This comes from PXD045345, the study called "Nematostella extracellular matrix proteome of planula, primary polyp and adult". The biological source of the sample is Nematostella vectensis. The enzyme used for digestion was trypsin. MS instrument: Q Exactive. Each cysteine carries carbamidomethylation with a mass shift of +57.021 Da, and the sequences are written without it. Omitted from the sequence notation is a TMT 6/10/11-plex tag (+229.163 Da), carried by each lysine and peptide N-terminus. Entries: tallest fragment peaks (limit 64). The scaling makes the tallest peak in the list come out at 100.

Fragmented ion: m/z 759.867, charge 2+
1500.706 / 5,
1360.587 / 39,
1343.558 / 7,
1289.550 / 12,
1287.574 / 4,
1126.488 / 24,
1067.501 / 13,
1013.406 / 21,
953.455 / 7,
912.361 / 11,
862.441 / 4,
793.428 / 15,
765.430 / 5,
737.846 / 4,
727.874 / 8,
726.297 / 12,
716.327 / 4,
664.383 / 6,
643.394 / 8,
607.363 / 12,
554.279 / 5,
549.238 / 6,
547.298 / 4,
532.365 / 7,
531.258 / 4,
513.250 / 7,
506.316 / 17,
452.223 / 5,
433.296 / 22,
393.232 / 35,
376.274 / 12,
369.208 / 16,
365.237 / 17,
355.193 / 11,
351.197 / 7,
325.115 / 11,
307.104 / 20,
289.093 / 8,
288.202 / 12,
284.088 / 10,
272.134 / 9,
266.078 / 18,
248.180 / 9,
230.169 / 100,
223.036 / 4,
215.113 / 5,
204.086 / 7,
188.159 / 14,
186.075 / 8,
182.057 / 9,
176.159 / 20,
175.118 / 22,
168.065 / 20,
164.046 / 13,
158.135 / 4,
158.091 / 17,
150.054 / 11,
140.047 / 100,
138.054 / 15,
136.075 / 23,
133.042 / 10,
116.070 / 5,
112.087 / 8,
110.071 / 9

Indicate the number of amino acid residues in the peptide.
Number of residues: 11.

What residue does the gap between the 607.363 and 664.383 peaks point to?
A difference of 57.020 is observed; it matches glycine (G), residue mass 57.021.

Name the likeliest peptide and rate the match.
YLTGECNYGGR
Assignment confidence: 0.99

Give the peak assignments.
imm(R-NH3) (112.087) | imm(C(cam)) (133.042) | imm(Y) (136.075) | y1-NH3 (158.091) | y1 (175.118) | y2-NH3 (215.113) | intact tag (230.169) | y3-NH3 (272.134) | a1 (365.237) | b1 (393.232) | y4 (452.223) | b2 (506.316) | y5-NH3 (549.238) | b3 (607.363) | b4 (664.383) | y6 (726.297) | a5 (765.430) | b5 (793.428) | y8 (912.361) | b6 (953.455) | y9 (1013.406) | b7 (1067.501) | y10 (1126.488) | b9 (1287.574)

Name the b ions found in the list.
b1, b2, b3, b4, b5, b6, b7 and b9.